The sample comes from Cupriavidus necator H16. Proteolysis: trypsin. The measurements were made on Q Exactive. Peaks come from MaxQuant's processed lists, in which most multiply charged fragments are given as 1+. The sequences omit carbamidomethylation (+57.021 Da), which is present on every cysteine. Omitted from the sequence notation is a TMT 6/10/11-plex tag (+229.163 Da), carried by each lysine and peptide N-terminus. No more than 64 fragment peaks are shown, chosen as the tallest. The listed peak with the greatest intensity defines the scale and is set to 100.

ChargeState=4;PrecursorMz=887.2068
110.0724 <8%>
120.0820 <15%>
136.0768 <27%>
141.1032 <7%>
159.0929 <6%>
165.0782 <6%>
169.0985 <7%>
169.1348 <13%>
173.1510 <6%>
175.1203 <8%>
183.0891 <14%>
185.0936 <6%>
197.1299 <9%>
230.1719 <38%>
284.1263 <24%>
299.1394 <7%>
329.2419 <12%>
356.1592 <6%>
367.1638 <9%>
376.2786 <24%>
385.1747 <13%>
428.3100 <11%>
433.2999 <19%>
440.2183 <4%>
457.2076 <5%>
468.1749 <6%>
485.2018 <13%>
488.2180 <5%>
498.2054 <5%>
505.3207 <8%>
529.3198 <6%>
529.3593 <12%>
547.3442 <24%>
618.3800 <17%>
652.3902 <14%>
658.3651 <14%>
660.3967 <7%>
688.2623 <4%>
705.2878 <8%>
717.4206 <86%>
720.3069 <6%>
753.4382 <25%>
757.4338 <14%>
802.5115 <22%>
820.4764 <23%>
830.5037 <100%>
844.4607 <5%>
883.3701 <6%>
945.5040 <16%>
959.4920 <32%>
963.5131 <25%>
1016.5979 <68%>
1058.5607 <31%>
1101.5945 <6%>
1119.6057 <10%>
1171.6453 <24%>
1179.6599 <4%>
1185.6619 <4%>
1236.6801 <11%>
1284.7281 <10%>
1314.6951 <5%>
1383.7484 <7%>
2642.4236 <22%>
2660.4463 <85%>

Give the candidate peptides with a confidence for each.
VVTMGIPSNGEYGIPADTMFGYPVTTANGK (prob. 99%)

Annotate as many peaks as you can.
  120.0820 Imm-F
  136.0768 Imm-Y
  141.1032 internal PA-CO
  169.0985 internal PA
  169.1348 internal PV-CO
  185.0936 internal PS
  197.1299 internal PV
  230.1719 intact tag
  284.1263 internal PAD
  329.2419 b_1+
  356.1592 internal PSNG
  376.2786 y_1+
  385.1747 internal PADT
  428.3100 b_2+
  433.2999 y_2+
  485.2018 internal PSNGE
  529.3593 b_3+
  547.3442 y_3+
  618.3800 y_4+
  660.3967 b_4+
  717.4206 b_5+
  802.5115 a_6+
  820.4764 y_6+
  830.5037 b_6+
  1016.5979 y_8+
  1179.6599 y_9+
  1185.6619 b_10+
  1236.6801 y_10+
  1314.6951 b_11+
  1383.7484 y_11+

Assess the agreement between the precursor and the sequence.
Error in ppm: -0.2 (calculated m/z 887.2070).

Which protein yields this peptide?
Malate dehydrogenase (mdh, Q0K8F5), residues 262 to 291.